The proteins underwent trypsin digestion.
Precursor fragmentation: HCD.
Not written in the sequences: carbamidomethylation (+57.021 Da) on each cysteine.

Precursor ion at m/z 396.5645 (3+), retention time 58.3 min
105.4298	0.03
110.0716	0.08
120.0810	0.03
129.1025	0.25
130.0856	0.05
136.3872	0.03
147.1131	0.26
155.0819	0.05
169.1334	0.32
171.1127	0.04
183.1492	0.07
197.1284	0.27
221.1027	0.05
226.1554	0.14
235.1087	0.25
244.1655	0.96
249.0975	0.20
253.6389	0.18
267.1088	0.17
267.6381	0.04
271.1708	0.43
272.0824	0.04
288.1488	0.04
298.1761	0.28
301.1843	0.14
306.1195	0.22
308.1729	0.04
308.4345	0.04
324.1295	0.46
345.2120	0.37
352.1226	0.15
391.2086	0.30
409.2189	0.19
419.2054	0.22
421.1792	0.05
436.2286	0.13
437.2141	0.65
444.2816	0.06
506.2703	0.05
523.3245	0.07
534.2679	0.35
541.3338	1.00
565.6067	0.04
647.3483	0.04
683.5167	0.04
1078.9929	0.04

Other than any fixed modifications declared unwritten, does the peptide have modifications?
Yes. To be listed: deamidation on Q1.

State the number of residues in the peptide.
11 residues long.

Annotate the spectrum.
{"110.0716": "H immonium", "129.1025": "y1-H2O", "130.0856": "y1-NH3", "147.1131": "y1", "169.1334": "int PV-CO", "171.1127": "int GI", "197.1284": "int PV", "226.1554": "y2-H2O", "244.1655": "y2", "249.0975": "b2-H2O", "267.1088": "b2", "267.6381": "b5(2+)", "271.1708": "y5(2+)", "298.1761": "int PVT", "306.1195": "b3-H2O", "308.1729": "int HGI", "324.1295": "b3", "345.2120": "y3", "409.2189": "a4", "419.2054": "b4-H2O", "437.2141": "b4", "444.2816": "y4", "506.2703": "a5", "523.3245": "y5-H2O", "534.2679": "b5", "541.3338": "y5", "647.3483": "b6"}

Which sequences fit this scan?
Q[+0.9840]HGIPIPVTPK - 0.99

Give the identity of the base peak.
The identity of the m/z 541.3338 peak is y5: the last 5 residues (PVTPK), charge 1+.